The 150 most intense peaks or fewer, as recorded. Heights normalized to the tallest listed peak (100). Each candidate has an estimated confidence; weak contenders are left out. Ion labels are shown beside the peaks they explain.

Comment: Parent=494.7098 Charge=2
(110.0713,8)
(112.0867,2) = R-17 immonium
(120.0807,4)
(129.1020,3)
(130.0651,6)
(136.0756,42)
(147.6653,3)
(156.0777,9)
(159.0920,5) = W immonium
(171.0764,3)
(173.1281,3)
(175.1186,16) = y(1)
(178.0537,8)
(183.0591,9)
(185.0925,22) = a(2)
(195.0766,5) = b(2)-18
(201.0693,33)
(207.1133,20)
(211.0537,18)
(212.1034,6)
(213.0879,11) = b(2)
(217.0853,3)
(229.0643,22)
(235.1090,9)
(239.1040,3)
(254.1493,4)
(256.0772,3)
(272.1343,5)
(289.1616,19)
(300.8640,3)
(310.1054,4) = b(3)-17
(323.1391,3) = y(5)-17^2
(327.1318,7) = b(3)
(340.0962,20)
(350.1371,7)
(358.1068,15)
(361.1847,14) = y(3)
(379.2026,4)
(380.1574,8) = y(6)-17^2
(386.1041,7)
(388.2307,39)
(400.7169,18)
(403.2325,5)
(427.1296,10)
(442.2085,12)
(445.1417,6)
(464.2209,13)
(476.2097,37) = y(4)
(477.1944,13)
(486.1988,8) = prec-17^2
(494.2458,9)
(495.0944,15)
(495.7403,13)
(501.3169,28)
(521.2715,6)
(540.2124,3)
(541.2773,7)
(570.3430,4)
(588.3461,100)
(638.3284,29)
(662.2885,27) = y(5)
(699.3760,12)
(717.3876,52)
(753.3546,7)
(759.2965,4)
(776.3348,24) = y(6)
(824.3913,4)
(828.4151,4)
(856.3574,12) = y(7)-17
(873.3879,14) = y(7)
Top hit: DPNWN(deam)GER (very high, 99%)
Mods: deamidation on N5; Formula: C41H57N13O16; Monoisotopic mass: 987.4046 Da; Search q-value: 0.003; Species: Homo sapiens; Precursor neutral mass: 987.405 Da

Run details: The sample comes from Homo sapiens. The sample: strain: HEK293T; material: cell lysate immunoprecipitate; genotype: overexpression of tagged ZMYND8, ubiquitin and SPOP. Digestion of the proteins employed trypsin. Instrument | LTQ Orbitrap Elite. Processing: isotope clusters collapsed and converted to charge 1; other peaks left as measured.